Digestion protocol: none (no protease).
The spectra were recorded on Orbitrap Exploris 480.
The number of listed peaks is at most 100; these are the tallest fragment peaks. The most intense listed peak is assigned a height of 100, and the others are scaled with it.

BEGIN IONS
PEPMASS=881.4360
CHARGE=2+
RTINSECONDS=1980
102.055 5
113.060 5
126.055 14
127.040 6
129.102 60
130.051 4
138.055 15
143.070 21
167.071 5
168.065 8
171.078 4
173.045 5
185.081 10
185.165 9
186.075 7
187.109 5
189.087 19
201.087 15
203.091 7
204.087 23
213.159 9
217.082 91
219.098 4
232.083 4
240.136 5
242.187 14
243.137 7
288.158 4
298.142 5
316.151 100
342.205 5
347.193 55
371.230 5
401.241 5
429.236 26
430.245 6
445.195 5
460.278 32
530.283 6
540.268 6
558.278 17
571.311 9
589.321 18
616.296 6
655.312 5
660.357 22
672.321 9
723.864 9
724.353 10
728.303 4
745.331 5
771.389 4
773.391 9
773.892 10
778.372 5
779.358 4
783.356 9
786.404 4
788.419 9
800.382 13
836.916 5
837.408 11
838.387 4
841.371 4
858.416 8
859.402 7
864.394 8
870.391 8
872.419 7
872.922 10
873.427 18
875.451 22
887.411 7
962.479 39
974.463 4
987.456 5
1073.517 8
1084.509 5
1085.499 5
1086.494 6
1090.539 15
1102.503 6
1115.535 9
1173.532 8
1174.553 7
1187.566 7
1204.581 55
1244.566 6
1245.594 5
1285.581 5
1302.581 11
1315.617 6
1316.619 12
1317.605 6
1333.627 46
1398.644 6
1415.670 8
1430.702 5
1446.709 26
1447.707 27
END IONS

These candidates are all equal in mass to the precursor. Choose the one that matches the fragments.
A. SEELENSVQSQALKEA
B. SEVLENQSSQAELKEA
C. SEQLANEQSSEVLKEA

B.

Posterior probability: 0.99
Fragment assignments: imm E (102.06), int. VL-CO (185.17), a2+ (189.09), y2-H2O+ (201.09), int. VL (213.16), b2+ (217.08), y2+ (219.10), int. LK (242.19), a3+ (288.16), b3-H2O+ (298.14), b3+ (316.15), int. EVL (342.21), y3+ (347.19), int. ELK (371.23), a4+ (401.24), b4+ (429.24), y4+ (460.28), a5+ (530.28), b5-H2O+ (540.27), b5+ (558.28), y5-H2O+ (571.31), y5+ (589.32), y6+ (660.36), b6+ (672.32), y13++ (723.86), y7-NH3+ (771.39), y14++ (773.39), y14++ isotope (773.89), b7-NH3+ (783.36), y7+ (788.42), b7+ (800.38), y8-NH3+ (858.42), b8-NH3+ (870.39), parent-H2O++ (872.42), parent-NH3++ (872.92), parent-NH3++ isotope (873.43), y8+ (875.45), b8+ (887.41), y9+ (962.48), y10-NH3+ (1073.52), y10+ (1090.54), b10+ (1102.50), b11+ (1173.53), y11-NH3+ (1187.57), y11+ (1204.58), b12+ (1302.58), y12-H2O+ (1315.62), y12+ (1333.63), b13-NH3+ (1398.64), b13+ (1415.67), y13+ (1446.71), y13+ isotope (1447.71)